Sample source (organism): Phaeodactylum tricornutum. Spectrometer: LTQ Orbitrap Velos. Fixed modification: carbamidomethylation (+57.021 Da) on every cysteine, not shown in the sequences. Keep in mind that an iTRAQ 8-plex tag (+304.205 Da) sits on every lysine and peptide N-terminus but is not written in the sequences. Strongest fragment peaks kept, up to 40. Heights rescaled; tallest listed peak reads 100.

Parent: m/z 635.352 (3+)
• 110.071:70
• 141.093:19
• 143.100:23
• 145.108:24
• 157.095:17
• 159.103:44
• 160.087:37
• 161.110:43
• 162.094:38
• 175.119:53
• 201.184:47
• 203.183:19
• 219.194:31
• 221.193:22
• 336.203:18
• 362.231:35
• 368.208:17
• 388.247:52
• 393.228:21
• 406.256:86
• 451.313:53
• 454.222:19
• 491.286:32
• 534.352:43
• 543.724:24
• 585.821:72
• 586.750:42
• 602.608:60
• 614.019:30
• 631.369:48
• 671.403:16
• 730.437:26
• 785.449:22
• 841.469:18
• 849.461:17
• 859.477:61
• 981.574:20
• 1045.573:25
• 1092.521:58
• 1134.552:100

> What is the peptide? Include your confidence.
TPAGVEPVNHM[Oxidation]K - 99%

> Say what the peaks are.
b1 = 406.26; imm. H = 110.07; b6 = 859.48; y1 = 451.31; b4 = 631.37; y2-CH4SO = 534.35; p-CH4SO+++ = 614.02; b5 = 730.44; y6 = 1045.57; y4-CH4SO = 785.45; y6-CH4SO = 981.57; PAGVE internal = 454.22; b6-H2O = 841.47; y4 = 849.46; y3++ = 368.21; y3-CH4SO = 671.40

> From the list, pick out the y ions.
y1, y3, y4 and y6.

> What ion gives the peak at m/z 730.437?
m/z 730.437 represents b5, namely the first 5 residues (TPAGV), charge 1+.

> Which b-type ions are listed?
b1, b4, b5 and b6.